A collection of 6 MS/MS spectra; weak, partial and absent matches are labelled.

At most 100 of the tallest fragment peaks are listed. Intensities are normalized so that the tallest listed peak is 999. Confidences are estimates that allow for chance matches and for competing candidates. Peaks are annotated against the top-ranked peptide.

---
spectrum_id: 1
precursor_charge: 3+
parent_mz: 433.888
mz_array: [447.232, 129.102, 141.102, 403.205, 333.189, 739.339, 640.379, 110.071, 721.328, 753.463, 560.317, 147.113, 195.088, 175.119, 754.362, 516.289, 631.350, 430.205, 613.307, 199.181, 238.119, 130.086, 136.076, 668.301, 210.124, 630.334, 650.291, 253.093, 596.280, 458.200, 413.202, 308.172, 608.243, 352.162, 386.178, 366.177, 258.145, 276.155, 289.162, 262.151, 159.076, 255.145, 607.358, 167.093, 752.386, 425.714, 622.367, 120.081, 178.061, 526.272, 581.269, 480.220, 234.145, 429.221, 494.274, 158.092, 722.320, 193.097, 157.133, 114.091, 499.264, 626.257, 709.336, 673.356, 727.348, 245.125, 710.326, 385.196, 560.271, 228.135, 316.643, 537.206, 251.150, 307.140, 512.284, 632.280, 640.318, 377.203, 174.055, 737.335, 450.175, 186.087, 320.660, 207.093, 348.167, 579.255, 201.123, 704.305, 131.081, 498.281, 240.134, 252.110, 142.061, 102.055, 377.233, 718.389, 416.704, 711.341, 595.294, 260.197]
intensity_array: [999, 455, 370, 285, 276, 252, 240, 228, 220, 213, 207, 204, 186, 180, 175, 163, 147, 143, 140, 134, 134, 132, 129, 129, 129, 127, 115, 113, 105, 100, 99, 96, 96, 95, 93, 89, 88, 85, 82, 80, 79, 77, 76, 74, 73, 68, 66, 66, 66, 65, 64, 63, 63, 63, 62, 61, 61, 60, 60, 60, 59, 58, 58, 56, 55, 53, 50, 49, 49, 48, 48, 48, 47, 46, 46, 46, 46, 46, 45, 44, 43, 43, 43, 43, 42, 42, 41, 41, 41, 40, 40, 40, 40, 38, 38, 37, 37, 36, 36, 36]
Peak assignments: nothing assigned
Rank 1: no reliable match

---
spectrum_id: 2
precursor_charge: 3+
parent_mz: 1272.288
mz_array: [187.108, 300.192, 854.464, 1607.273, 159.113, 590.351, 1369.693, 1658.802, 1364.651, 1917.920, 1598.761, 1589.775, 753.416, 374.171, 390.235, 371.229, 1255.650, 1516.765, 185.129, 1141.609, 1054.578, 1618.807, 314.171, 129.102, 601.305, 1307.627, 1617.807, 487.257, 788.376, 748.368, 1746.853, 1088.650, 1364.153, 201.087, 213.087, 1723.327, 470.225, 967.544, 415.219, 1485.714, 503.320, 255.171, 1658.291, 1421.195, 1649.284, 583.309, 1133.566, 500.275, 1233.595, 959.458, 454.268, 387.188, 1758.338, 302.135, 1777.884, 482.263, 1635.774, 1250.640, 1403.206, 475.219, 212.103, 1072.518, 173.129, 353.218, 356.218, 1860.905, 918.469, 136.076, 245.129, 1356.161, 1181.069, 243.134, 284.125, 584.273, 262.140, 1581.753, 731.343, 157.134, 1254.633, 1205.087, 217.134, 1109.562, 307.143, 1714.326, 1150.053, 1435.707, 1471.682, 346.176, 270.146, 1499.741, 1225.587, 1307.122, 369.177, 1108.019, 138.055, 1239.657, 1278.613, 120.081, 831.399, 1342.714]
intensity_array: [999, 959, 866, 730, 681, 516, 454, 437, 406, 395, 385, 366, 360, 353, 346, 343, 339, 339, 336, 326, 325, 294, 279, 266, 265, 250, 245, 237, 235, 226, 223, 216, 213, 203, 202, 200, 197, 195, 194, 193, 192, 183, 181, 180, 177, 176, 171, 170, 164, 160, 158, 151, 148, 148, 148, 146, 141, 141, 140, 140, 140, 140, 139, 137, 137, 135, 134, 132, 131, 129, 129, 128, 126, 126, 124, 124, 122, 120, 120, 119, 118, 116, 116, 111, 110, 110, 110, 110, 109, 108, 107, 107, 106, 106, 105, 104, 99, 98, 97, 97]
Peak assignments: imm. F = 120.081 | y1-H2O = 129.102 | imm. Y = 136.076 | int. IA-CO = 157.134 | a2 = 159.113 | int. IA = 185.129 | b2 = 187.108 | int. AE = 201.087 | int. PF-CO = 217.134 | int. EL = 243.134 | int. PF = 245.129 | y2 = 262.140 | int. AET-H2O = 284.125 | b3 = 300.192 | int. AET = 302.135 | int. IAE = 314.171 | int. TPF = 346.176 | b4-H2O = 353.218 | b4 = 371.229 | int. PFE = 374.171 | y3 = 390.235 | int. IAET = 415.219 | int. ETPF = 475.219 | b5-H2O = 482.263 | int. PFEL = 487.257 | b5 = 500.275 | y4 = 503.320 | b6-H2O = 583.309 | y5 = 590.351 | y6 = 753.416 | y7 = 854.464 | y17^2+ = 959.458 | y8 = 967.544 | y9 = 1054.578 | y10 = 1141.609 | y22^2+ = 1205.087 | y23^2+ = 1233.595 | y11 = 1255.650 | y24^2+ = 1307.122 | y24^2+ isotope = 1307.627 | y25^2+ = 1364.651 | y12 = 1369.693 | y26^2+ = 1421.195 | y27^2+ = 1485.714 | y13-NH3 = 1499.741 | y13 = 1516.765 | b15-NH3 = 1589.775 | y29-H2O^2+ = 1598.761 | y14 = 1617.807 | y14 isotope = 1618.807 | y30-H2O^2+ = 1649.284 | y30^2+ = 1658.291 | y30^2+ isotope = 1658.802 | y15 = 1746.853 | y32^2+ = 1758.338 | y16 = 1860.905 | y17 = 1917.920
Rank 1: SVIAETPFELN(+0.98)FGLSGAYGNETFNNSSITYSLKDK
Confidence: 75%
Not ruled out: SVIAETPFELNFGLSGAYGNETFNNSSITYSLKDK via the M+1 peak - 20%

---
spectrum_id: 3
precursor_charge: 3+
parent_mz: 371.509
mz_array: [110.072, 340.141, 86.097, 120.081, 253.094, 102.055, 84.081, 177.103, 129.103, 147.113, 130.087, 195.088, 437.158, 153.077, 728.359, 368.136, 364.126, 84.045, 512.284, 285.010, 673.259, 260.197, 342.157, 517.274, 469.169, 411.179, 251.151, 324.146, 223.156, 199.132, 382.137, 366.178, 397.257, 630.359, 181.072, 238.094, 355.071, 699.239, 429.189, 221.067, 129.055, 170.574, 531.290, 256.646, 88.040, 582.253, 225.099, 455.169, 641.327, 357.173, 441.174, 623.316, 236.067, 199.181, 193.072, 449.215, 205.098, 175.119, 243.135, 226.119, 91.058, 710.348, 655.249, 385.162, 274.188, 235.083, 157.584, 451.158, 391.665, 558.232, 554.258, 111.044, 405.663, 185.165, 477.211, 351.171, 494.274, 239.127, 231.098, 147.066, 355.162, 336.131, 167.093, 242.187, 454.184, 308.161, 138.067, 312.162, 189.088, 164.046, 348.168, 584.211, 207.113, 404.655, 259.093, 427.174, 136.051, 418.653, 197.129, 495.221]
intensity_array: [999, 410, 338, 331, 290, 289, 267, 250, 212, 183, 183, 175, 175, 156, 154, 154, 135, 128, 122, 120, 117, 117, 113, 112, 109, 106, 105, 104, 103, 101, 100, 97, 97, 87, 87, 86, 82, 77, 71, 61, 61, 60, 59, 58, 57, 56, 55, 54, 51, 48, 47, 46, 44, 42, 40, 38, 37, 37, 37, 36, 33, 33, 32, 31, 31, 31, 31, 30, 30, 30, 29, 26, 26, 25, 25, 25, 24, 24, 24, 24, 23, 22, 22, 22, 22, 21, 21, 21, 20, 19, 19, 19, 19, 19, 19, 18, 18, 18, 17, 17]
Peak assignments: imm. E-H2O = 84.045 | imm. K-NH3 = 84.081 | imm. L/I = 86.097 | imm. D = 88.040 | imm. E = 102.055 | imm. H = 110.072 | imm. F = 120.081 | y1-H2O = 129.103 | y1-NH3 = 130.087 | y1 = 147.113 | y3^2+ = 199.132 | y2-H2O = 242.187 | y4^2+ = 256.646 | y2 = 260.197 | y5-H2O^2+ = 312.162 | int. EDH-H2O = 364.126 | int. DHI = 366.178 | int. EDH = 382.137 | y3 = 397.257 | int. SEDH = 469.169 | y4-H2O = 494.274 | int. EDHI = 495.221 | y4 = 512.284 | y5-H2O = 623.316 | y5 = 641.327 | y6-H2O = 710.348 | y6 = 728.359
Rank 1: (+42.01)-HGFSEDHIK via the M+1 peak
Confidence: 90%
PTMs: acetylation on the N-terminus; Elemental formula: C49H70N14O16; Order taken from the database: H1-F3

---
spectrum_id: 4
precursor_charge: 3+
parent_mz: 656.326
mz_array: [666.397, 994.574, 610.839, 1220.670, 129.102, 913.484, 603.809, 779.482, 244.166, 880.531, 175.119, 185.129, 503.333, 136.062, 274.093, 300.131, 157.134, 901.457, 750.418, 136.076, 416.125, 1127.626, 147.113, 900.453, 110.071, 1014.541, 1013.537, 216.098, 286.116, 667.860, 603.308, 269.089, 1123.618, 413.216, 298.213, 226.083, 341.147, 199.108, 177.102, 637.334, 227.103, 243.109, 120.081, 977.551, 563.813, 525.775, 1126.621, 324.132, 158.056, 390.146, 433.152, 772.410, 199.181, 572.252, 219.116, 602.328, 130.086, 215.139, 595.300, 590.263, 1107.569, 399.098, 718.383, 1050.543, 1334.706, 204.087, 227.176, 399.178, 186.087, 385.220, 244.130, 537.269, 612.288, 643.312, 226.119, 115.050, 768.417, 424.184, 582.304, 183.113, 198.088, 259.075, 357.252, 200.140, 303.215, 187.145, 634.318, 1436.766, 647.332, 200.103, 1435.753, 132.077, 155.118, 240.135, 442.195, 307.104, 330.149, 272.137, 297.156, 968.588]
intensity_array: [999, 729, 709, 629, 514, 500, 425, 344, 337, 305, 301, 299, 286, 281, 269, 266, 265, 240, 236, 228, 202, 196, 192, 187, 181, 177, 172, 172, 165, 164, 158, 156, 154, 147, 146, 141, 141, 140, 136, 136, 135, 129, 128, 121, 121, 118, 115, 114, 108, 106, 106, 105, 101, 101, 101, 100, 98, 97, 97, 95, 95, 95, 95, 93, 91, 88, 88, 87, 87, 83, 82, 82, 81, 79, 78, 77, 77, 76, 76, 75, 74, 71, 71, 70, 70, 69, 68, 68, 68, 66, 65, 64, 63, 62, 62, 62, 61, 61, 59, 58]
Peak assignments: imm. Y = 136.076 | y1 = 175.119 | y3-NH3^2+ = 200.140 | y2 = 303.215 | int. NPE = 341.147 | int. TNPE = 442.195 | y4 = 503.333 | y10-NH3^2+ = 602.328 | y10^2+ = 610.839 | y5 = 666.397 | y11^2+ = 667.860 | y12^2+ = 718.383 | y6 = 779.482 | y7 = 880.531 | y8-NH3 = 977.551 | y8 = 994.574 | y9 = 1123.618 | y10 = 1220.670 | y11 = 1334.706 | y12 = 1435.753 | y12 isotope = 1436.766
Rank 1: (+42.01)-N(+0.98)QM(+15.99)VTNPENTIYSIKR
Confidence: 65%
Not ruled out: (+42.01)-NQ(+0.98)M(+15.99)VTNPENTIYSIKR - 25%; (+42.01)-NQM(+15.99)VTNPENTIYSIKR via the M+1 peak - 10%

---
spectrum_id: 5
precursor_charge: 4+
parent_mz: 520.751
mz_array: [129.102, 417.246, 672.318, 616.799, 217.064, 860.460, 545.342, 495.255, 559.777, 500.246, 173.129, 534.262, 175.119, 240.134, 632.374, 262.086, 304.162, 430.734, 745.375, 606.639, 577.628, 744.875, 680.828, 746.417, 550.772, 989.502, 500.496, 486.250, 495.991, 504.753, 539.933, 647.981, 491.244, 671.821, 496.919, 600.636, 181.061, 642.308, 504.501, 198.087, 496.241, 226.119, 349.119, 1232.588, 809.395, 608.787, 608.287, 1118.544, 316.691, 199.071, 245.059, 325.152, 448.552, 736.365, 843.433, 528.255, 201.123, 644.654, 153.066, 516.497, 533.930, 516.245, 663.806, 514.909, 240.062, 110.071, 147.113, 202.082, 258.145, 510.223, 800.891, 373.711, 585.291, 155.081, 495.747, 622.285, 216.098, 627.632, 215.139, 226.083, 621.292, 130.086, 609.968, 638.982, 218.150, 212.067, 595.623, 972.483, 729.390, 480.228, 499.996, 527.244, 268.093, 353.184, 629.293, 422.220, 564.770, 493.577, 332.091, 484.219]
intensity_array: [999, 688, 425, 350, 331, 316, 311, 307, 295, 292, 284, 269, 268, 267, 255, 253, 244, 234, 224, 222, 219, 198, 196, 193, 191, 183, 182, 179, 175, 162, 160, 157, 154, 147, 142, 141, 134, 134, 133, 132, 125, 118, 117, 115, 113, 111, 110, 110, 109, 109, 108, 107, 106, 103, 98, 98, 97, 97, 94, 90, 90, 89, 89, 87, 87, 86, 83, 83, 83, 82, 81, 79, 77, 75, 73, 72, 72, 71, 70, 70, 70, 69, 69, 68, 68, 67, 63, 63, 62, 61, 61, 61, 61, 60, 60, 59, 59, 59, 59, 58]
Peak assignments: int. SL-CO = 173.129 | y1 = 175.119 | b2-CH4SO = 198.087 | int. SL = 201.123 | int. NS = 202.082 | int. EK-H2O = 240.134 | b2-NH3 = 245.059 | int. EK = 258.145 | b2 = 262.086 | y2 = 304.162 | y5^2+ = 316.691 | b3-NH3 = 332.091 | b3 = 349.119 | y6^2+ = 373.711 | y3 = 417.246 | y7-NH3^2+ = 422.220 | y7^2+ = 430.734 | y8-H2O^2+ = 486.250 | y8^2+ = 495.255 | y12^3+ = 496.919 | int. EKQN = 500.246 | p-CH4SO^4+ = 504.501 | p-CH4SO^4+ isotope = 504.753 | p-NH3^4+ = 516.245 | p-NH3^4+ isotope = 516.497 | b5-CH4SO = 527.244 | b5-CH4SO isotope = 528.255 | y13^3+ = 539.933 | y4 = 545.342 | y9-H2O^2+ = 550.772 | y9^2+ = 559.777 | y14^3+ = 577.628 | y15^3+ = 606.639 | y10-NH3^2+ = 608.287 | y10-NH3^2+ isotope = 608.787 | y10^2+ = 616.799 | y5 = 632.374 | y16^3+ = 644.654 | y11-H2O^2+ = 671.821 | y11-NH3^2+ = 672.318 | y11^2+ = 680.828 | y6-NH3 = 729.390 | y12-NH3^2+ = 736.365 | y12^2+ = 744.875 | y12^2+ isotope = 745.375 | y6 = 746.417 | y13-NH3^2+ = 800.891 | y13^2+ = 809.395 | y7-NH3 = 843.433 | y7 = 860.460 | y8-NH3 = 972.483 | y8 = 989.502 | y9 = 1118.544 | y10 = 1232.588
Rank 1: M(+15.99)NSLEKQNEENNSKLER via the M+1 peak
Confidence: 99%
PTMs: oxidation on M1; Elemental formula: C82H139N27O34S; Order taken from the database: none

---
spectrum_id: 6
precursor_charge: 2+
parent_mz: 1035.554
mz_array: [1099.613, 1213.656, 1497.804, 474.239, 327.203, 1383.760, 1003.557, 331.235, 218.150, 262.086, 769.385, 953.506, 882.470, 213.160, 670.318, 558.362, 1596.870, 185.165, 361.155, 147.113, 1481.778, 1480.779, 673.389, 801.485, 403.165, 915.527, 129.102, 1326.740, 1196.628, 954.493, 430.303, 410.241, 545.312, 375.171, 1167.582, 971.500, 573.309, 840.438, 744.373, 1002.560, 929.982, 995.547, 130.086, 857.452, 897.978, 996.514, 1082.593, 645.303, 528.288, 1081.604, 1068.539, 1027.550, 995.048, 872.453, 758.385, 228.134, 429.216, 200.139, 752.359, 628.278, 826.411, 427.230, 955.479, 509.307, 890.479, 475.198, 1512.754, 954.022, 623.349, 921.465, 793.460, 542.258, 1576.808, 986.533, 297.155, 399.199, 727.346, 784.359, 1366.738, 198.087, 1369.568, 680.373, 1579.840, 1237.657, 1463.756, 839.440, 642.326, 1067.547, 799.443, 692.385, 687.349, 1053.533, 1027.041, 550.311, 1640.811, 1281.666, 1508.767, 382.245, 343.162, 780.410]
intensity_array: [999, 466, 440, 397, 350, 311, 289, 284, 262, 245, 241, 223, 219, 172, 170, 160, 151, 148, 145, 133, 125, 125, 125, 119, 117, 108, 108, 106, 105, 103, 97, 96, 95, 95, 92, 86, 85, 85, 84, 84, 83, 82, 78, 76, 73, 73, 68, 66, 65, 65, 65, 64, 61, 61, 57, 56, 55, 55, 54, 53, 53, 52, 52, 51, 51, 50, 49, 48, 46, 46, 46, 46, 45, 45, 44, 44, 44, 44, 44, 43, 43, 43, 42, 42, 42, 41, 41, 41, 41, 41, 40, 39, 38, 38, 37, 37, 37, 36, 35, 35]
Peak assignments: y1-H2O = 129.102 | y1-NH3 = 130.086 | y1 = 147.113 | a2 = 185.165 | y2-H2O = 200.139 | b2 = 213.160 | y2 = 218.150 | int. LN = 228.134 | int. NM(+15.99) = 262.086 | b3 = 327.203 | y3 = 331.235 | int. DQV = 343.162 | int. NM(+15.99)V = 361.155 | int. LNM(+15.99) = 375.171 | int. NGLN = 399.199 | b4-CH4SO = 410.241 | int. PSNK = 427.230 | y4 = 430.303 | b4 = 474.239 | int. NM(+15.99)VN = 475.198 | b5-CH4SO = 509.307 | int. PSNKD = 542.258 | a5 = 545.312 | y10^2+ = 550.311 | y5 = 558.362 | b5 = 573.309 | b6-CH4SO = 623.349 | b6-NH3 = 670.318 | y6 = 673.389 | b7-CH4SO = 680.373 | b6 = 687.349 | y13^2+ = 692.385 | b7-NH3 = 727.346 | b7 = 744.373 | b8-CH4SO = 793.460 | y7 = 801.485 | b8-H2O = 839.440 | b8 = 857.452 | y16^2+ = 872.453 | y8 = 915.527 | b9 = 971.500 | y9 = 1002.560 | p-CH4SO^2+ = 1003.557 | p-NH3^2+ = 1027.041 | p-NH3^2+ isotope = 1027.550 | y10-H2O = 1081.604 | y10-NH3 = 1082.593 | y10 = 1099.613 | y11-NH3 = 1196.628 | y11 = 1213.656 | y12 = 1326.740 | y13-NH3 = 1366.738 | y13 = 1383.760 | y14-NH3 = 1480.779 | y14-NH3 isotope = 1481.778 | y14 = 1497.804 | b14 = 1512.754 | b15-CH4SO = 1576.808 | y15-NH3 = 1579.840 | y15 = 1596.870 | b15 = 1640.811
Rank 1: VLNM(+15.99)VNGLNPSNKDQVLAK
Confidence: 99%
PTMs: oxidation on M4; Elemental formula: C88H152N26O29S; Order taken from the database: V1-L2

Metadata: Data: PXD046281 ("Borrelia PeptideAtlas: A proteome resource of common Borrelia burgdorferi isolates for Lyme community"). organism=Borreliella burgdorferi. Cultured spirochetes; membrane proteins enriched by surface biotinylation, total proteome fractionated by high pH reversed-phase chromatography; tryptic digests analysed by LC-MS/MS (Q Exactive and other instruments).